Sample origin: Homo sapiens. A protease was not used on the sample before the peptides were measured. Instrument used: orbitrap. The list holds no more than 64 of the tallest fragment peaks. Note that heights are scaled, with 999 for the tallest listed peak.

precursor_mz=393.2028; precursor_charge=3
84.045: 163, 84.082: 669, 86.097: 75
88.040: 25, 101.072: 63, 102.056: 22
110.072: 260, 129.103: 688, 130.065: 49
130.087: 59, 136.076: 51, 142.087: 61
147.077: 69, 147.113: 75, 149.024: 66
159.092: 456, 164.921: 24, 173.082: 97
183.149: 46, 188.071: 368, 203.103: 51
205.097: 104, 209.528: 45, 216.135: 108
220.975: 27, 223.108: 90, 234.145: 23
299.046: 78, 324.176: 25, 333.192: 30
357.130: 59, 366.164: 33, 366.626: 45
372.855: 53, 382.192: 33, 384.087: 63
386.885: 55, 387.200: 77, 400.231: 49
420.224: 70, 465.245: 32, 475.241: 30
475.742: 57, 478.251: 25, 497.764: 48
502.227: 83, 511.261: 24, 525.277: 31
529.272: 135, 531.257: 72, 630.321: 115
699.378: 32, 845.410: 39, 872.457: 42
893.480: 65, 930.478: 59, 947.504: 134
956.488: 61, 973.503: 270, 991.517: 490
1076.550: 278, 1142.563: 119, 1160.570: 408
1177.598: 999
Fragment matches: 205.10 [y1]; 333.19 [y2]; 420.22 [y3]; 947.50 [y7]; 1076.55 [y8]; 387.20 [b3]; 502.23 [b4]; 630.32 [b5]; 845.41 [b7]; 973.50 [b8]; 531.26 [y4-17]; 930.48 [y7-17]; 956.49 [b8-17]; 478.25 [b8-18^2+]; 203.10 [a2]; 1177.60 [precursor]; 400.23 [int RDK]; 529.27 [int ERDK]; 84.05 [E-18 immonium]; 84.08 [K-17 immonium]; 88.04 [D immonium]; 101.07 [Q immonium]; 102.06 [E immonium]; 159.09 [W immonium]
Top candidate: TERDKQSKW (confident, 99%)
Elemental formula: C50H80N16O17; Matched intensity: 50%; Bond coverage: 8 of 8; Protein: Short transient receptor potential channel 4-associated protein (TRPC4AP, Q8TEL6); Residues: 63-71; Protein's organism: Homo sapiens; Measured neutral mass: 1176.587 Da